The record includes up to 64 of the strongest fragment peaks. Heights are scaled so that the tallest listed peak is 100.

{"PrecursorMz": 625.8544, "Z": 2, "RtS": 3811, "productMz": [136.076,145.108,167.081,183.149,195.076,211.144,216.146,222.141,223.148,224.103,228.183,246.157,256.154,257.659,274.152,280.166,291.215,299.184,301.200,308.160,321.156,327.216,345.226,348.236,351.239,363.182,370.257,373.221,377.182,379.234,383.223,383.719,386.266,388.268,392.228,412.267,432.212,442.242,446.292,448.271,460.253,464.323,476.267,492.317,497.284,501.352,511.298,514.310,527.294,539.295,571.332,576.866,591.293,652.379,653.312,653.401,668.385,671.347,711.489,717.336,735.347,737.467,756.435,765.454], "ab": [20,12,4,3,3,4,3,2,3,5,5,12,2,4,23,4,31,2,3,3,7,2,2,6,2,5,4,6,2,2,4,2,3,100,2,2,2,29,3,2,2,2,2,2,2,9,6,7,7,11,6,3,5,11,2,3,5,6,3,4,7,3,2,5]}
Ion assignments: 291.215 y1, 388.268 y2, 501.352 y3, 711.489 y5, 274.152 b1, 373.221 b2, 370.257 y2-H2O, 442.242 b3-H3PO4, 539.295 b4-H3PO4, 652.379 b5-H3PO4, 246.157 a1, 345.226 a2, 576.866 precursor-H3PO4 2+, 183.149 internal PL-CO, 211.144 internal PL, 145.108 tag ion
Peptide: [iTRAQ4plex]-EVS[Phospho]PLLPK[iTRAQ4plex] (confidence 0.99)
Mods: an iTRAQ 4-plex tag on the N-terminus, phosphorylation on S3 and an iTRAQ 4-plex tag on K8 | Formula: C49[13C]6H96N11[15N]2O17P | Monoisotopic mass: 1249.6927 Da | Mass error: +1.3 ppm | Explained intensity: 59% | Protein match: Zinc finger homeobox protein 3 (ZFHX3, Q15911) | Position in protein: 3430-3437 | Taxon: Homo sapiens | Neutral mass: 1249.694 Da | Order taken from the database: P4-L5

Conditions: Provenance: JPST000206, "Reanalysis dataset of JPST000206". The specimen is from Homo sapiens. Sample details: strain: HCT116; material: cells; extract: IMAC phosphopeptide enrichment; itraq mix: metastatic clone (116, 117) and non-metastatic parent clone (114, 115). Peptides were produced with trypsin as the protease. Analysis was carried out on LTQ Orbitrap Velos.